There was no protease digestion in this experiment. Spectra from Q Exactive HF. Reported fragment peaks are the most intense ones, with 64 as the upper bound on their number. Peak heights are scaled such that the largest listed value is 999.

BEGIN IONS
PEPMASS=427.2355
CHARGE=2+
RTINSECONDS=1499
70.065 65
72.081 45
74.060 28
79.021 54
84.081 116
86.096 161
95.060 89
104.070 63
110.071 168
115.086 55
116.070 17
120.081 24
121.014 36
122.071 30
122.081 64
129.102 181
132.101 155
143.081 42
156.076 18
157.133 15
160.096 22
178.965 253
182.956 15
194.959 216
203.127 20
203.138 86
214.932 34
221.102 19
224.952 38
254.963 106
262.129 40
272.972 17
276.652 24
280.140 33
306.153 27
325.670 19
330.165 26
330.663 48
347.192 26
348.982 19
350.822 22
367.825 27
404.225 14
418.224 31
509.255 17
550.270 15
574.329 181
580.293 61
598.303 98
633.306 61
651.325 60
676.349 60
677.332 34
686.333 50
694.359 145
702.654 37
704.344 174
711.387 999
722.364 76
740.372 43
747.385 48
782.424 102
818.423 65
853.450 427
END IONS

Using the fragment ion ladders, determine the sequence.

The uncharged mass of the precursor at m/z 427.2355 (2+) is 852.456 Da.

y series, read from the C-terminus, starting from water plus a proton (19.018):
y1 132.101: +113.083 = L/I
y2 203.138: +71.037 = A
y 574.329: +371.191 = a stretch that the mass alone does not identify
y 711.387: +137.058 = H
y 782.424: +71.037 = A
Mass difference, last y ion to MH+: 71.04 = A

b ions read from the N-terminal end; the starting point is a proton (1.007):
b2 143.081: +142.074 = perhaps A + A
b3 280.140: +137.059 = H
b 651.325: +371.185 = a stretch that the mass alone does not identify
b 722.364: +71.039 = A
MH+ less water exceeds the last b ion by 113.09, corresponding to L/I

The steps fix AAH{371.185}AL, where a mass stands for residues that they leave open. Any L could be I.

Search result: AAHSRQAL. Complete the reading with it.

371.185 Da is SRQ, whose residues add up to 371.192.
The whole peptide comes to 852.457 Da, against 852.456 measured.

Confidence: 0.95
Marked peaks: {"86.096": "imm(L/I)", "110.071": "imm(H)", "115.086": "a2", "132.101": "y1", "143.081": "b2", "203.138": "y2", "262.129": "b3-H2O", "280.140": "b3", "347.192": "y6-H2O^2", "509.255": "internal-HSRQ", "574.329": "y5", "651.325": "b6", "694.359": "y6-NH3", "711.387": "y6", "722.364": "b7", "782.424": "y7"}